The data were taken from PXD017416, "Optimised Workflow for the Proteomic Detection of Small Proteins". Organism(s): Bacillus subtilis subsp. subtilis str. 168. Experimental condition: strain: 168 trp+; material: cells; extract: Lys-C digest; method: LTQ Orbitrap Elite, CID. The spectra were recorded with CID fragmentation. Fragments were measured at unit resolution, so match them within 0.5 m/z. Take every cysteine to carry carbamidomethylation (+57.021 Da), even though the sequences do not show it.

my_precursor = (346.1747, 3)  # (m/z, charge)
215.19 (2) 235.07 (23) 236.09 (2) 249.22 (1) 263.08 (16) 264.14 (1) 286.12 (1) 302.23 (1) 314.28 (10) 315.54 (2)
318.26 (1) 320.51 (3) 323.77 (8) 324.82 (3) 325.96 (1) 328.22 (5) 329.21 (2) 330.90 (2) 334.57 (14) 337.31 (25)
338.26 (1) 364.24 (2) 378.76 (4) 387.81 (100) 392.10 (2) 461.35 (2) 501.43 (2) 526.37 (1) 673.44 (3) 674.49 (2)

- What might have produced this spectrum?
  DFFTLHEK
Posterior probability: 98%

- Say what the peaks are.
  235.07 (a2); 263.08 (b2); 314.28 (y5++); 378.76 (y6-H2O++); 387.81 (y6++); 392.10 (b3-H2O)

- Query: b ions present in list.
  b2.

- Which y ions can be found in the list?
  y5 and y6.